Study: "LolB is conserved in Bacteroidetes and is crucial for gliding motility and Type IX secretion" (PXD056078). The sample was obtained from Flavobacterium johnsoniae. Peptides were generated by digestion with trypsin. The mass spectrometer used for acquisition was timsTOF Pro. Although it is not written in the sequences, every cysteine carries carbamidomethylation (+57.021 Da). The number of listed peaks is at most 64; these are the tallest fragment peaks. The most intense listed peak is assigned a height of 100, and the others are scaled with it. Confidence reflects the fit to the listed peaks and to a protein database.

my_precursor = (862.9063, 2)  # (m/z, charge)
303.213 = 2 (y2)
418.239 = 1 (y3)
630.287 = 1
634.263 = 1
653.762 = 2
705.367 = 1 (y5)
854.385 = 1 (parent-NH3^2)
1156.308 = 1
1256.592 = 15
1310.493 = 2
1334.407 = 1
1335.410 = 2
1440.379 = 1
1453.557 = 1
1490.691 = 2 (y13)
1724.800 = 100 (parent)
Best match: AYNNSGGENITWN(+0.98)RK (good, 85%)
Modified residues: deamidation on N13; Chemical formula: C73H109N23O26; Protein: SusC-like TonB-dependent receptor (Fjoh_0403, A5FMY7); Species: Flavobacterium johnsoniae; Residues whose order the peaks leave open: A1-Y2, N3-I10, T11-W12, R14-K15